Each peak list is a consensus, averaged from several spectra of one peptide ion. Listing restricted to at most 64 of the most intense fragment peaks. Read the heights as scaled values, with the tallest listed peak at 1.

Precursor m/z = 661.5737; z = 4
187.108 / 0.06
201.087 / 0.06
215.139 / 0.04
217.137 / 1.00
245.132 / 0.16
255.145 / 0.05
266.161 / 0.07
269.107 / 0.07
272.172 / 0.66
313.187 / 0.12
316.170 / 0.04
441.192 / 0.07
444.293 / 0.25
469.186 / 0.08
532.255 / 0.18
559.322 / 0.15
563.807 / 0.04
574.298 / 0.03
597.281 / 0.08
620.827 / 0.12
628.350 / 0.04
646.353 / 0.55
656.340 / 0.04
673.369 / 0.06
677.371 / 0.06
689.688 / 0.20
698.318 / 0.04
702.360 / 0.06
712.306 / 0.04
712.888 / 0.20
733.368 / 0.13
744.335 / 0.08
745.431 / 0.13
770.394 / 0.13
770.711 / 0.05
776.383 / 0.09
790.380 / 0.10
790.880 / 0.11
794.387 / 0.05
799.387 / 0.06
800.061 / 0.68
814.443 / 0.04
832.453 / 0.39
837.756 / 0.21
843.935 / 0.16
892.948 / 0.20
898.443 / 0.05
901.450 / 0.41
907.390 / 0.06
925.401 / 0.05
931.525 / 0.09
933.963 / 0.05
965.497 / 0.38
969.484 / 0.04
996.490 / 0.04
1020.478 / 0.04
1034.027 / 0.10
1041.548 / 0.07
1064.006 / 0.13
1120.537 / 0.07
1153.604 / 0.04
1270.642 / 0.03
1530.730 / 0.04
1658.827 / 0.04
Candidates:
- MIAEMHKDFDALN[Deamidated]ILRPDMEPR - very likely, 90%
Elemental formula: C114H183N31O35S3; Calculated monoisotopic mass: 2642.2655 Da; Matched intensity: 26%; Bonds covered: 6 of 21; Residues whose order the peaks leave open: M1-I2, E4-N13, I14-R16, P17-D18, M19-E20, P21-R22
Explained peaks: a2 at 217.137, b2 at 245.132, y2-17 at 255.145, y2 at 272.172, b3 at 316.170, int AEMH at 469.186, y4 at 532.255, y9^2+ at 563.807, y6 at 744.335, y8-17 at 996.490

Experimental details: The sample originates from Escherichia coli. Fragmentation was carried out by HCD.